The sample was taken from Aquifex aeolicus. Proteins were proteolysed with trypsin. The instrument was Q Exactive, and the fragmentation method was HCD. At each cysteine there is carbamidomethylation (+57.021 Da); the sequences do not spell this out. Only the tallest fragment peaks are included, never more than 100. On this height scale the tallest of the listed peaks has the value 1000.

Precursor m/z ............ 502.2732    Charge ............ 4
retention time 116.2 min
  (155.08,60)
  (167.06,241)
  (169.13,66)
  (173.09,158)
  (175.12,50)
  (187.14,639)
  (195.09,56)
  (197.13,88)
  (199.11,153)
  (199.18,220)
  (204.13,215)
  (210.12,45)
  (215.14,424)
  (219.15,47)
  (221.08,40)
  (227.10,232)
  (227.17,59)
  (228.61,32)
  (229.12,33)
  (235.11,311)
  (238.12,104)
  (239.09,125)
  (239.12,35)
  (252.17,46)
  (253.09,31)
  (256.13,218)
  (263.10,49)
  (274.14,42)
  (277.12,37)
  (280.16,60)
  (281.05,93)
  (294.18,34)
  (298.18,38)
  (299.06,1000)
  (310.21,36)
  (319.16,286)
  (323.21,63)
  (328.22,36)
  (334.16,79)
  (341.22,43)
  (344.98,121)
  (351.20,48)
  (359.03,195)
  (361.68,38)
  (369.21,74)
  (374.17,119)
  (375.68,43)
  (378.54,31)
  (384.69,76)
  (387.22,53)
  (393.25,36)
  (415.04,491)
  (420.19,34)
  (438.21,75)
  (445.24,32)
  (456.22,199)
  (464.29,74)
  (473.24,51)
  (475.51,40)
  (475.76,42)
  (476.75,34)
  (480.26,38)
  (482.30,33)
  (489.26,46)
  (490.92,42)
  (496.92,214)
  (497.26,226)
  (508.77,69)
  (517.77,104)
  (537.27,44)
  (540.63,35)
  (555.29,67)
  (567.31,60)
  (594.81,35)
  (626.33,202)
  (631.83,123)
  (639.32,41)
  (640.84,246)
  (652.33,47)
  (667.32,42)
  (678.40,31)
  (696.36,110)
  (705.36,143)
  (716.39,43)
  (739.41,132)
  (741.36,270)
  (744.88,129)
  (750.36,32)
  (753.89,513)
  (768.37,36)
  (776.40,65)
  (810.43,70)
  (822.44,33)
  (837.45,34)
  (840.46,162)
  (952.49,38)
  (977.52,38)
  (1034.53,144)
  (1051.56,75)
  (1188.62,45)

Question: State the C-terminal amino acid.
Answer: The residue is lysine (K).

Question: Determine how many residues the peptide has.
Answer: Peptide length = 19 residues.

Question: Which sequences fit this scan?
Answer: ATTIIPEFVGHTIAVHN[Deamidated]GK, confident

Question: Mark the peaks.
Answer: b2-H2O at 155.08 | b2 at 173.09 | y2 at 204.13 | y4++ at 228.61 | b3-H2O at 256.13 | b3 at 274.14 | internal TII-H2O at 310.21 | y3 at 319.16 | internal TII at 328.22 | b4-H2O at 369.21 | internal PEF at 374.17 | y11+++ at 378.54 | b4 at 387.22 | y4-H2O at 438.21 | y4 at 456.22 | internal PEFV at 473.24 | y9-H2O++ at 480.26 | b5-H2O at 482.30 | y9++ at 489.26 | y10-H2O++ at 508.77 | y10++ at 517.77 | y15+++ at 540.63 | y5 at 555.29 | y11++ at 567.31 | y6 at 626.33 | y12-H2O++ at 631.83 | y12++ at 640.84 | internal PEFVGH at 667.32 | y13-H2O++ at 696.36 | y13++ at 705.36 | y7 at 739.41 | y14-H2O++ at 744.88 | y14++ at 753.89 | y15++ at 810.43 | y8-H2O at 822.44 | y8 at 840.46 | y9 at 977.52 | y10 at 1034.53

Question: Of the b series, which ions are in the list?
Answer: b2, b3 and b4.

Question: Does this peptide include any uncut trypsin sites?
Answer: There are none.

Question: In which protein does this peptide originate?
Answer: Small ribosomal subunit protein uS19 (rpsS, O66435), residues 129 to 147.

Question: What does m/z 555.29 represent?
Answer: Peak m/z 555.29 -> y5: the last 5 residues (VHNGK), charge 1+.